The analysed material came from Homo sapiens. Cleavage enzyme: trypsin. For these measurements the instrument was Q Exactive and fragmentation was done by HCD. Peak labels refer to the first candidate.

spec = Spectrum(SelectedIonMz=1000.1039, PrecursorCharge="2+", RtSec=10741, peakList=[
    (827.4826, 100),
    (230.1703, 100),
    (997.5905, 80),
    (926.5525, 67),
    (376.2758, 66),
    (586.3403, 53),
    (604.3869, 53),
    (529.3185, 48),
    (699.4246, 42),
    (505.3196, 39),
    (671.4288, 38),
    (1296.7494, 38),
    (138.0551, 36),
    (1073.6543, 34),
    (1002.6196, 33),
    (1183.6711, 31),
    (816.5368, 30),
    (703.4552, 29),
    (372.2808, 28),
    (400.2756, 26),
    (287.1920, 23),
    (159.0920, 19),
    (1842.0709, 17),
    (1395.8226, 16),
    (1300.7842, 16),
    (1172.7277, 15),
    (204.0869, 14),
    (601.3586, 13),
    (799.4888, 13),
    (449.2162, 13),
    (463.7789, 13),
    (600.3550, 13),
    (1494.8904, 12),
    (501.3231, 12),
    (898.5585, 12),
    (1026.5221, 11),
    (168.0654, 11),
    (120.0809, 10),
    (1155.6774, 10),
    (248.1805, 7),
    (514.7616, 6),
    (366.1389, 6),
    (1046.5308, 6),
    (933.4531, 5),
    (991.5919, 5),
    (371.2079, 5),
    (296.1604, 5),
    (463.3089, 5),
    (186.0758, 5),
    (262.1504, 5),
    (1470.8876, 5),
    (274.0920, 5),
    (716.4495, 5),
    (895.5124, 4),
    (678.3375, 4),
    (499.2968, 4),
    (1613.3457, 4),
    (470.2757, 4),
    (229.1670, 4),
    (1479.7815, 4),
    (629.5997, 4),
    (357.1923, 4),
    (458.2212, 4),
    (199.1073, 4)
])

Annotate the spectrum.
y1+ +K(tmt) = 376.2758, y2+ +E = 505.3196, y3+ +V = 604.3869, y4+ +V = 703.4552, y5+ +L = 816.5368, y6+ +W = 1002.6196, y7+ +A = 1073.6543, y8+ +V = 1172.7277, y9+ +Q = 1300.7842, y11+ +GL = 1470.8876, b1+ +(tmt)-G = 287.1920, b2+ +L = 400.2756, b3+ +E = 529.3185, b4+ +G = 586.3403, b5+ +L = 699.4246, b6+ +Q = 827.4826, b7+ +V = 926.5525, b8+ +A = 997.5905, b9+ +W = 1183.6711, b10+ +L = 1296.7494, b11+ +V = 1395.8226, b12+ +V = 1494.8904, a2+ = 372.2808, a3+ = 501.3231, a5+ = 671.4288, a6+ = 799.4888, a7+ = 898.5585, a9+ = 1155.6774, p-NH3++ = 991.5919, VAW internal = 357.1923, AWL internal = 371.2079, VAWL internal = 470.2757, immonium W = 159.0920, whole tag = 230.1703

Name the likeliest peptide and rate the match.
(tmt)-GLEGLQVAWLVVEK(tmt)
Match confidence: high, 99%

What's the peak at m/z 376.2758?
What appears at m/z 376.2758 is y1+, namely the last residue (K), charge 1+.

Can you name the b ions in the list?
b1, b2, b3, b4, b5, b6, b7, b8, b9, b10, b11 and b12.

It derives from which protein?
Mitogen-activated protein kinase kinase kinase 20 (MAP3K20, Q9NYL2), residues 208 to 221.